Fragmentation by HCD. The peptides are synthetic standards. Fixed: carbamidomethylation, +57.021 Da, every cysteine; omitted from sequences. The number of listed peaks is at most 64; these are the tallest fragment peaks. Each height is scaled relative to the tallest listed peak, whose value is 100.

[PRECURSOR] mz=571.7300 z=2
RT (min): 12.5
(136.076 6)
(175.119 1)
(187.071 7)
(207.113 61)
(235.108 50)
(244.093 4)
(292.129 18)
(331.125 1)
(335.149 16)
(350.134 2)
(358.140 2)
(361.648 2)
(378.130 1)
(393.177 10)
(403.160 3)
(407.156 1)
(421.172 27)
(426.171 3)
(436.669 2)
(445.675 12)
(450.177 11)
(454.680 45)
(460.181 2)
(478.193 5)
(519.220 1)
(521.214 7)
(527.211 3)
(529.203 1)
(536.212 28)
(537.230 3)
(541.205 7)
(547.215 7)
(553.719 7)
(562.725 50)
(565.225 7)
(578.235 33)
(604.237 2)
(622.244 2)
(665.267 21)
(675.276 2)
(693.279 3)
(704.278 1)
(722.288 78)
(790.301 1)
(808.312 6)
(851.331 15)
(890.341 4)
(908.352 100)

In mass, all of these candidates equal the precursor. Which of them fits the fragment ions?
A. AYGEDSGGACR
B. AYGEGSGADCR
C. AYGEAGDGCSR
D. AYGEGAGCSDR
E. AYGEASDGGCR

B. b and y ions that find a matching peak: 13 for A, 21 for B, 11 for C, 13 for D and 13 for E.

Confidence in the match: confident
Peak assignments:
y1 175.119
y2 335.149
y3 450.177
y4 521.214
y5 578.235
y6 665.267
y7 722.288
y7(2+) 361.648
y8 851.331
y8(2+) 426.171
y9 908.352
y9(2+) 454.680
y10(2+) 536.212
b2 235.108
b3 292.129
b4 421.172
b5 478.193
b6 565.225
b7 622.244
b8 693.279
b9 808.312
y7-H2O 704.278
y9-H2O 890.341
y9-H2O(2+) 445.675
y10-H2O(2+) 527.211
b4-H2O 403.160
b5-H2O 460.181
b6-H2O 547.215
b7-H2O 604.237
b8-H2O 675.276
b9-H2O 790.301
a2 207.113
a4 393.177
a6 537.230
precursor-H2O(2+) 562.725
internal GE 187.071
internal GEG 244.093
internal GEGS 331.125
internal YGE 350.134
internal YGEG 407.156
immonium Y 136.076